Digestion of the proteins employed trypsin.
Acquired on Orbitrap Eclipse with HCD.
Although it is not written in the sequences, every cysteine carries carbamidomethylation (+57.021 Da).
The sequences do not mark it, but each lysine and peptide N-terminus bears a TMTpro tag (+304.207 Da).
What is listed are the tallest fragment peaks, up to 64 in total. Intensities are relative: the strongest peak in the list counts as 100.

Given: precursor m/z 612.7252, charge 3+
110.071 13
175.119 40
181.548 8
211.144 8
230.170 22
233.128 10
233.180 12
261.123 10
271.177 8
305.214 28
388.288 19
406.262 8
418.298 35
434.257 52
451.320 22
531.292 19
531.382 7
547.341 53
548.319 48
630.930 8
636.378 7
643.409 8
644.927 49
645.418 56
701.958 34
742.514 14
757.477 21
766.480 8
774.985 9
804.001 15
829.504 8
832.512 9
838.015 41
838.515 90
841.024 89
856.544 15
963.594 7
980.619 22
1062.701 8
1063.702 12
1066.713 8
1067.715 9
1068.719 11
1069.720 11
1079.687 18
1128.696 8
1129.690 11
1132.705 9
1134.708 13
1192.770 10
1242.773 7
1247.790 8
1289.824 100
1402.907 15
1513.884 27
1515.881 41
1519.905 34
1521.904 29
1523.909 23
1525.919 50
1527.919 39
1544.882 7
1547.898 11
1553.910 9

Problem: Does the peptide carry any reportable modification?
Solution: Yes (deamidation on Q1).

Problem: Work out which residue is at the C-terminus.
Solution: That is arginine (R).

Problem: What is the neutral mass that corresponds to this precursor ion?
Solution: Taking the proton mass 1.00728 off the m/z and then multiplying by 3 gives 1835.154 Da.

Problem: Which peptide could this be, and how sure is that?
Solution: Q[+0.9840]LPLVKPYLR (0.99)

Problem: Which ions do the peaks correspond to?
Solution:
mz,ion
175.119,y1
548.319,y4
980.619,y5
1079.687,y6
1192.770,y7
1289.824,y8
645.418,y8²⁺
1402.907,y9
701.958,y9²⁺
434.257,b1
547.341,b2
757.477,b4
856.544,b5
644.927,b6²⁺
774.985,b8²⁺
271.177,y2-NH3
531.292,y4-NH3
963.594,y5-NH3
406.262,a1
211.144,internal LP
233.128,internal PY-CO
261.123,internal PY
742.514,internal PLVK
305.214,cleaved tag

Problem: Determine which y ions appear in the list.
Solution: y1, y4, y5, y6, y7, y8 and y9.